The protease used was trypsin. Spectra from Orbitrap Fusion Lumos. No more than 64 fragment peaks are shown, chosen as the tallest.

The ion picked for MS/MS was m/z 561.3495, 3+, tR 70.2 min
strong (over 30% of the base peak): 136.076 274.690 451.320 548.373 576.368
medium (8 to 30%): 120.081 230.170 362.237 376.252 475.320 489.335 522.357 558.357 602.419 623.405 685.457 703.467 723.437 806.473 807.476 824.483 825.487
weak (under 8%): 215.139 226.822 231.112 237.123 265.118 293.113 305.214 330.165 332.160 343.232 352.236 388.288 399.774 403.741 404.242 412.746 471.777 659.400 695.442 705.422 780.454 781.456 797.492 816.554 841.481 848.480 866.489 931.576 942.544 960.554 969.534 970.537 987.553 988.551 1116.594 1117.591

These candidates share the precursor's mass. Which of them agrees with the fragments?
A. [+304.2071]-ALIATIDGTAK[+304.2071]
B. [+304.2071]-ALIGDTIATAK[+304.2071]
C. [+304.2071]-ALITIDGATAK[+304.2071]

Choice C, [+304.2071]-ALITIDGATAK[+304.2071].

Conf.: almost certain, 99%
Labelled peaks: 451.320 [y1] | 602.419 [b3] | 489.335 [b2] | 703.467 [b4] | 522.357 [y2] | 685.457 [b4-H2O] | 623.405 [y3] | 376.252 [b1] | 305.214 [cleaved tag] | 330.165 [int. TID] | 931.576 [b6] | 866.489 [y6] | 848.480 [y6-H2O] | 816.554 [b5]